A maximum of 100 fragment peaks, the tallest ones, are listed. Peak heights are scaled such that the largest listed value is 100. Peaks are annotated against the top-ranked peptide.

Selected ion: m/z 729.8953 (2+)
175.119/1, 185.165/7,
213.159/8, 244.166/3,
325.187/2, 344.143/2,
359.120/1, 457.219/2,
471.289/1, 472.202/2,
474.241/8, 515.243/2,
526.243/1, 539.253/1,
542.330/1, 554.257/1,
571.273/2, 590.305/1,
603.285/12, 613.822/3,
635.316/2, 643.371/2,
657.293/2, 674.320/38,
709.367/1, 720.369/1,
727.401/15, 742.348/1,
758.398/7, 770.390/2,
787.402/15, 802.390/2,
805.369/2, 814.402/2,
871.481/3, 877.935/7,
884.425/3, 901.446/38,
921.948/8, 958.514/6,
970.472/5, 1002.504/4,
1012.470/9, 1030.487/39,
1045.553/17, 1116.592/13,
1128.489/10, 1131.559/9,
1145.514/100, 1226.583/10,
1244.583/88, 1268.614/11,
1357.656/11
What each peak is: 244.166: y2+ +PK, 471.289: y4+ +NL, 542.330: y5+ +A, 643.371: y6+ +T, 758.398: y7+ +D, 871.481: y8+ +I, 958.514: y9+ +S, 1045.553: y10+ +S, 1116.592: y11+ +A, 613.822: y12-H2O++, 325.187: b3-H2O+, 571.273: b6-NH3+, 970.472: b10-H2O+
First choice: LTQASSIDTANLPK - 0.90
Chemical formula: C62H107N17O23
Calculated mass: 1457.7726 Da
Matched intensity: 12%
Protein: Alpha-glucan water dikinase-like N-terminal Ig-like domain-containing protein (PPAR00522_LOCUS14156, A0A7S0V7M8)
Position in protein: 100-113
Observed mass: 1457.776 Da
Order taken from the database: L1-Q3, N11-L12, P13-K14

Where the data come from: Sample organism: Polytomella sp. SAG 198.80. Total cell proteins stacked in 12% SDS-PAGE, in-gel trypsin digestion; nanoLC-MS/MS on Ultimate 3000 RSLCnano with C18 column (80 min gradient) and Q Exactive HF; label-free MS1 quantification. Enzyme: trypsin. Analysis was carried out on Q Exactive HF.